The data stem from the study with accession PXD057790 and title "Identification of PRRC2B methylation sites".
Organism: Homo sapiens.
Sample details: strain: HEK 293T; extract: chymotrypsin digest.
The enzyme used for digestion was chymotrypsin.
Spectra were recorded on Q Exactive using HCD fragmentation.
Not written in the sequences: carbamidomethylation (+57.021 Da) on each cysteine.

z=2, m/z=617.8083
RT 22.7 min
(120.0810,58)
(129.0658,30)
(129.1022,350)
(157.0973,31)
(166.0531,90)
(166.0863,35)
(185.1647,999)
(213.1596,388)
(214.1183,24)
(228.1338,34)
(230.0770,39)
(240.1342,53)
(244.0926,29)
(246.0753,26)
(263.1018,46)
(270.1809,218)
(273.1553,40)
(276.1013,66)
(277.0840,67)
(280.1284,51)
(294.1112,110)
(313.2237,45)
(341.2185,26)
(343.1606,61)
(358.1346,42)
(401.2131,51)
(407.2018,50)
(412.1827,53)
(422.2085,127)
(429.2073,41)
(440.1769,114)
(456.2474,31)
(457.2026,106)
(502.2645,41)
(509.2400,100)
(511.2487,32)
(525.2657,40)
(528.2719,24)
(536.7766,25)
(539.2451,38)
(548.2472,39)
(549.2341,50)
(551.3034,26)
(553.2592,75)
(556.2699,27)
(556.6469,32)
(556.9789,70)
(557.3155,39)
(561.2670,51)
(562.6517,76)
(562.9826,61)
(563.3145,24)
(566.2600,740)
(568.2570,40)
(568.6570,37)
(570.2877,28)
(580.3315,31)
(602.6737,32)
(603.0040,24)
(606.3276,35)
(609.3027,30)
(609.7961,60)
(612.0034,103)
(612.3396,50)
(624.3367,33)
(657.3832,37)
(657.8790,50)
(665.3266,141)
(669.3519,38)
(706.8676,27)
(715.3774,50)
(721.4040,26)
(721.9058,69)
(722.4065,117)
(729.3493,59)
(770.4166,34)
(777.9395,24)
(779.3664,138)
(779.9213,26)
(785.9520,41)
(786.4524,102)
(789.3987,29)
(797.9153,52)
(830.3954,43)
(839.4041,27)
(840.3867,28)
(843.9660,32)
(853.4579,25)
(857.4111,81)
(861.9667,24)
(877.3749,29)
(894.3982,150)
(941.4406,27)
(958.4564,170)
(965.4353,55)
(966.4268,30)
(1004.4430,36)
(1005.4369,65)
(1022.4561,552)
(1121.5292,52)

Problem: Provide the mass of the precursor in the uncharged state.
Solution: 1233.602 Da, calculated as (m/z − 1.00728) × 2.

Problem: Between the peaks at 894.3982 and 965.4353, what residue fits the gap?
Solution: The distance between the peaks is 71.0371, which fits the residue mass of alanine (A), 71.0371.

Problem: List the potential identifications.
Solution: IVGADNVGSKQM(ox)
Match confidence: 0.99

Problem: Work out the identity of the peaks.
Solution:
166.0531 y1
294.1112 y2
422.2085 y3
509.2400 y4
566.2600 y5
665.3266 y6
779.3664 y7
894.3982 y8
965.4353 y9
1022.4561 y10
1121.5292 y11
561.2670 y11^2+
213.1596 b2
270.1809 b3
341.2185 b4
456.2474 b5
570.2877 b6
669.3519 b7
276.1013 y2-H2O
277.0840 y2-NH3
502.2645 y5-CH4SO
548.2472 y5-H2O
549.2341 y5-NH3
715.3774 y7-CH4SO
830.3954 y8-CH4SO
877.3749 y8-NH3
958.4564 y10-CH4SO
1004.4430 y10-H2O
1005.4369 y10-NH3
553.2592 b6-NH3
185.1647 a2
313.2237 a4
129.0658 internal GA
129.1022 internal VG-CO
157.0973 internal VG
214.1183 internal NV
228.1338 internal VGA
230.0770 internal DN
244.0926 internal GAD
273.1553 internal GSK
343.1606 internal VGAD
358.1346 internal GADN
401.2131 internal GSKQ